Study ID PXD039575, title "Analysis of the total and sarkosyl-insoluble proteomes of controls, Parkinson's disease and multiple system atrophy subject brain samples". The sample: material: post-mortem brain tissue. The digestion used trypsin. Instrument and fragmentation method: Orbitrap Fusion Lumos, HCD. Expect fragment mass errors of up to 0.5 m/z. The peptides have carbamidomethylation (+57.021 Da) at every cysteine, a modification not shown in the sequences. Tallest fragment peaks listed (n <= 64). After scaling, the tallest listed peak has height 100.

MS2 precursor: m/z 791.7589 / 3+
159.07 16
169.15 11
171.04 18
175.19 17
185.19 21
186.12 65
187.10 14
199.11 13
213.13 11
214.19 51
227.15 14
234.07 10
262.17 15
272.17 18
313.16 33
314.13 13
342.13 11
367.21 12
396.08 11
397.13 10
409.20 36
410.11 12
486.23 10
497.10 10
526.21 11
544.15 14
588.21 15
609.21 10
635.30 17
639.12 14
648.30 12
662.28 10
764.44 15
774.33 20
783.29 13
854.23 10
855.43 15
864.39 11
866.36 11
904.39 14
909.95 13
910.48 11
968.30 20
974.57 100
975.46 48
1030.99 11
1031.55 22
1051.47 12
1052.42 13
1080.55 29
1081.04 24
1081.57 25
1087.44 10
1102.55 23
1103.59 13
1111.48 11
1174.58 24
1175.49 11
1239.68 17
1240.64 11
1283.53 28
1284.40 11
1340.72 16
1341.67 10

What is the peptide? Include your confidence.
NVVIESDLYTHQPLELLPHR
Conf.: almost certain

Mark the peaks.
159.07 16 unknown
169.15 11 unknown
171.04 18 unknown
175.19 17 y1
185.19 21 unknown
186.12 65 a2
187.10 14 unknown
199.11 13 unknown
213.13 11 unknown
214.19 51 b2
227.15 14 unknown
234.07 10 unknown
262.17 15 unknown
272.17 18 unknown
313.16 33 b3
314.13 13 unknown
342.13 11 unknown
367.21 12 unknown
396.08 11 unknown
397.13 10 unknown
409.20 36 y3
410.11 12 y3 iso1
486.23 10 unknown
497.10 10 unknown
526.21 11 unknown
544.15 14 unknown
588.21 15 unknown
609.21 10 unknown
635.30 17 y5
639.12 14 unknown
648.30 12 unknown
662.28 10 unknown
764.44 15 y6
774.33 20 unknown
783.29 13 unknown
854.23 10 unknown
855.43 15 unknown
864.39 11 unknown
866.36 11 y14++
904.39 14 unknown
909.95 13 y15++
910.48 11 unknown
968.30 20 unknown
974.57 100 y8
975.46 48 y8 iso1
1030.99 11 y17++
1031.55 22 unknown
1051.47 12 unknown
1052.42 13 unknown
1080.55 29 y18++
1081.04 24 unknown
1081.57 25 unknown
1087.44 10 unknown
1102.55 23 y9
1103.59 13 y9 iso1
1111.48 11 unknown
1174.58 24 unknown
1175.49 11 unknown
1239.68 17 y10
1240.64 11 y10 iso1
1283.53 28 unknown
1284.40 11 unknown
1340.72 16 y11
1341.67 10 y11 iso1

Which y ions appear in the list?
y1, y3, y5, y6, y8, y9, y10, y11, y14, y15, y17 and y18.